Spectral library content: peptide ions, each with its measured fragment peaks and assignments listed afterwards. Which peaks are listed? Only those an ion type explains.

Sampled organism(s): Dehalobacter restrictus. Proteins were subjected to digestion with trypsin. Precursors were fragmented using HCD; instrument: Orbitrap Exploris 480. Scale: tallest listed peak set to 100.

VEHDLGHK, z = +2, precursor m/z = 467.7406
110.071   97 [immonium H], 129.102   53 [y1-H2O], 130.086   34 [y1-NH3], 147.113   59 [y1], 201.124   63 [a2]
229.119   22 [b2], 249.099   12 [internal-EH-H2O], 253.094   22 [internal-HD], 266.162   14 [y2-H2O], 267.110   11 [internal-EH]
284.172   14 [y2], 341.193   19 [y3], 344.680   49 [y6-H2O++], 348.166   11 [b3-H2O], 353.685   100 [y6++]
366.177   22 [b3], 409.201   45 [y7-H2O++], 418.205   63 [y7++], 423.199   28 [internal-HDLG], 454.277   35 [y4]
458.735   11 [parent-H2O++], 481.204   20 [b4], 551.293   16 [y5-H2O], 569.304   49 [y5], 651.309   16 [b6]
688.354   17 [y6-H2O], 706.363   62 [y6], 817.394   11 [y7-H2O], 835.406   20 [y7]
Probability correct: 0.99

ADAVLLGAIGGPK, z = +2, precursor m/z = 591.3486
129.102   6 [y1-H2O], 143.118   29 [internal-AV-CO], 147.113   5 [y1], 159.076   6 [a2], 171.113   13 [internal-AV]
185.165   4 [internal-VL-CO], 187.071   26 [b2], 199.181   5 [internal-LL-CO], 212.103   4 [internal-GGP], 213.160   5 [internal-VL]
226.155   4 [y2-H2O], 227.176   3 [internal-LL], 230.114   5 [a3], 242.150   3 [internal-LGA], 244.166   14 [y2]
258.109   78 [b3], 284.197   12 [internal-AVL], 286.140   9 [internal-DAV], 301.187   16 [y3], 329.182   20 [a4]
339.165   3 [b4-H2O], 355.234   4 [internal-LLGA], 357.177   28 [b4], 358.208   34 [y4], 399.224   6 [internal-DAVL]
442.266   8 [a5], 470.260   11 [b5], 471.294   16 [y5], 542.329   12 [y6], 599.351   100 [y7]
712.435   79 [y8], 825.519   85 [y9], 924.587   12 [y10], 995.626   4 [y11]
Probability correct: 0.99

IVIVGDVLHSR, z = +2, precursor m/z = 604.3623
110.071   44 [immonium H], 175.119   20 [y1], 185.165   100 [a2], 213.160   98 [b2], 326.244   21 [b3]
611.361   30 [y5], 726.388   12 [y6], 783.410   96 [y7], 882.478   81 [y8], 995.564   70 [y9]
Probability correct: 0.99

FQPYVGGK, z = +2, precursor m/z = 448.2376
120.081   100 [immonium F], 129.102   12 [y1-H2O], 130.086   6 [y1-NH3], 136.076   11 [immonium Y], 147.113   9 [y1]
186.124   1 [y2-H2O], 204.135   4 [y2], 233.129   11 [internal-PY-CO], 248.140   2 [a2], 259.108   12 [b2-NH3]
261.124   21 [internal-PY], 261.156   21 [y3], 276.135   15 [b2], 310.674   6 [y6++], 342.214   1 [y4-H2O]
360.192   6 [internal-PYV], 360.224   26 [y4], 417.213   4 [internal-PYVG], 474.234   2 [internal-PYVGG], 523.287   11 [y5]
620.340   65 [y6], 635.314   8 [b5], 731.373   5 [y7-NH3]
Probability correct: 0.99

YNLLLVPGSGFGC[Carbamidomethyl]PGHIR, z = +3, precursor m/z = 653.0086
120.081   11 [immonium F], 127.087   2 [internal-PG-CO], 133.043   2 [immonium C(cam)], 136.076   38 [immonium Y], 155.081   7 [internal-PG]
175.119   8 [y1], 185.165   8 [internal-LV-CO], 199.181   8 [internal-LL-CO], 200.139   4 [internal-NL-CO], 213.160   3 [internal-LV]
227.176   24 [internal-LL], 228.134   3 [internal-NL], 242.114   5 [internal-PGS], 250.119   6 [a2], 261.088   8 [b2-NH3]
278.114   60 [b2], 288.203   3 [y2], 290.172   2 [y5++], 299.136   4 [internal-PGSG], 340.260   8 [internal-LLL]
341.219   7 [internal-NLL], 391.198   28 [b3], 425.262   2 [y3], 446.204   5 [internal-PGSGF], 454.303   4 [internal-NLLL]
472.231   2 [y8++], 476.287   2 [a4], 482.283   3 [y4], 487.254   4 [b4-NH3], 504.282   7 [b4]
535.253   3 [y10-H2O++], 544.259   5 [y10++], 572.769   6 [y11++], 579.336   37 [y5], 600.339   3 [b5-NH3]
612.291   8 [y12-H2O++], 617.366   2 [b5], 621.296   100 [y12++], 670.830   11 [y13++], 739.367   7 [y6]
796.388   26 [y7], 943.459   9 [y8], 1000.478   11 [y9], 1087.512   9 [y10], 1144.530   18 [y11]
1241.584   39 [y12]
Probability correct: 0.99